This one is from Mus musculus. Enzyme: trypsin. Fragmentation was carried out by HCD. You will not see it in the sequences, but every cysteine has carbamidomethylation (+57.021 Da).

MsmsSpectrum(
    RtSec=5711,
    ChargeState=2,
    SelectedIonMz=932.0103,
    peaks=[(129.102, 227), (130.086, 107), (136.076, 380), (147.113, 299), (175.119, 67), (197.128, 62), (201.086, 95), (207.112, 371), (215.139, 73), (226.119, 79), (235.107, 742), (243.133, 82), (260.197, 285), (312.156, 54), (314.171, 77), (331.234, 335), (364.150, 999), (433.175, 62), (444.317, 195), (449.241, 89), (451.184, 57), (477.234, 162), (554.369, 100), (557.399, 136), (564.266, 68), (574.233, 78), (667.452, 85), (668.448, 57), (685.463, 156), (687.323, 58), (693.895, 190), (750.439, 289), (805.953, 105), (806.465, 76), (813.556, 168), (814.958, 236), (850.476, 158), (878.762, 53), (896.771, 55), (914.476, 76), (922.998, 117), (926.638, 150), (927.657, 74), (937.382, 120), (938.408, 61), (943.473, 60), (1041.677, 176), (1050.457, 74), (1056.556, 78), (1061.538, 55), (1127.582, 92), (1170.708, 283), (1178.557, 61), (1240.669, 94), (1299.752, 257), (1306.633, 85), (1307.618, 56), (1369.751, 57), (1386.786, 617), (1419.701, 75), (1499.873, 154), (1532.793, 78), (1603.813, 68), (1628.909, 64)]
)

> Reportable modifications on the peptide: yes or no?
No.

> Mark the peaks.
* 147.113 = y(1)
* 260.197 = y(2)
* 331.234 = y(3)
* 444.317 = y(4)
* 557.399 = y(5)
* 685.463 = y(6)
* 813.556 = y(7)
* 926.638 = y(8)
* 1170.708 = y(10)
* 1299.752 = y(11)
* 1386.786 = y(12)
* 693.895 = y(12)(2+)
* 1499.873 = y(13)
* 750.439 = y(13)(2+)
* 1628.909 = y(14)
* 814.958 = y(14)(2+)
* 850.476 = y(15)(2+)
* 235.107 = b(2)
* 364.150 = b(3)
* 477.234 = b(4)
* 564.266 = b(5)
* 937.382 = b(8)
* 1050.457 = b(9)
* 1178.557 = b(10)
* 1419.701 = b(12)
* 1532.793 = b(13)
* 1603.813 = b(14)
* 129.102 = y(1)-18
* 130.086 = y(1)-17
* 1369.751 = y(12)-17
* 805.953 = y(14)-18(2+)
* 207.112 = a(2)
* 449.241 = a(4)
* 922.998 = parent-18(2+)
* 201.086 = internal-AE
* 215.139 = internal-EL-28
* 243.133 = internal-EL
* 314.171 = internal-AEL
* 136.076 = Imm-Y

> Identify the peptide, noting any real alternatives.
YAELSEEDLKQLLALK (near certain)